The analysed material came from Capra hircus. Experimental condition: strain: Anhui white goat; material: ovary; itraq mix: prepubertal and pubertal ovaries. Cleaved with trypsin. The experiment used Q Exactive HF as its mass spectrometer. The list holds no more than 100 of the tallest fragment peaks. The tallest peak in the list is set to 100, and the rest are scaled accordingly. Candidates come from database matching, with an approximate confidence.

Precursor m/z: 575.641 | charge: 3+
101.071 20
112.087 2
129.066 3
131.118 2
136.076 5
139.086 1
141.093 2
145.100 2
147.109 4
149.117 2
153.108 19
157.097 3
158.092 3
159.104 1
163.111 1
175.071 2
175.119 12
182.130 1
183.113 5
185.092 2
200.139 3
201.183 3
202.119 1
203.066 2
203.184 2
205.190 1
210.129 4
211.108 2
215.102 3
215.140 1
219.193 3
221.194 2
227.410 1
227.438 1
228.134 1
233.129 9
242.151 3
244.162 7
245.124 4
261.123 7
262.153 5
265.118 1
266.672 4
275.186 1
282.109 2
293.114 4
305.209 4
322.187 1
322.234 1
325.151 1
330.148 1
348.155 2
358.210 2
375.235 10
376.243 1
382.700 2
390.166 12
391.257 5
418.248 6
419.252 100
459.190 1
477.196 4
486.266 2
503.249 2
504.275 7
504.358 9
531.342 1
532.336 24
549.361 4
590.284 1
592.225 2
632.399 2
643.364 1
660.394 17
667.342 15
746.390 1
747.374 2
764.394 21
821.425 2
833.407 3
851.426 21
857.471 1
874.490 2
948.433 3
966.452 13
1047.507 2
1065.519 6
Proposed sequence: (itraq8)-NIQVDSPYEISR
Assignment confidence: 99%
Modified residues: an iTRAQ 8-plex tag on the N-terminus | Chemical formula: C68[13C]7H121N20[15N]O25 | Calculated monoisotopic mass: 1723.9048 Da | Intensity explained: 77% | Bond coverage: 11 of 11 | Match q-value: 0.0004 | Stretches of unproven order: none
Fragment matches: 101.071 (imm(Q)), 112.087 (imm(R-NH3)), 136.076 (imm(Y)), 157.097 (internal SP-CO), 158.092 (y1-NH3), 175.071 (internal DS-CO), 175.119 (y1), 185.092 (internal SP), 200.139 (internal QV-CO), 203.066 (internal DS), 215.102 (internal VD), 228.134 (internal QV), 233.129 (internal PY-CO), 242.151 (internal IQ), 245.124 (y2-NH3), 261.123 (internal PY), 262.153 (y2), 265.118 (internal YE-CO), 293.114 (internal YE), 348.155 (internal SPY), 358.210 (y3-NH3), 375.235 (y3), 382.700 (y6++), 390.166 (internal PYE), 391.257 (a1), 419.252 (b1), 477.196 (internal SPYE), 486.266 (y4-H2O), 503.249 (internal PYEI), 504.275 (y4), 532.336 (b2), 590.284 (internal PYEIS), 632.399 (a3), 643.364 (b3-NH3), 660.394 (b3), 667.342 (y5), 746.390 (y6-H2O), 747.374 (y6-NH3), 764.394 (y6), 833.407 (y7-H2O), 851.426 (y7), 857.471 (b5-NH3), 874.490 (b5), 948.433 (y8-H2O), 966.452 (y8), 1047.507 (y9-H2O), 1065.519 (y9)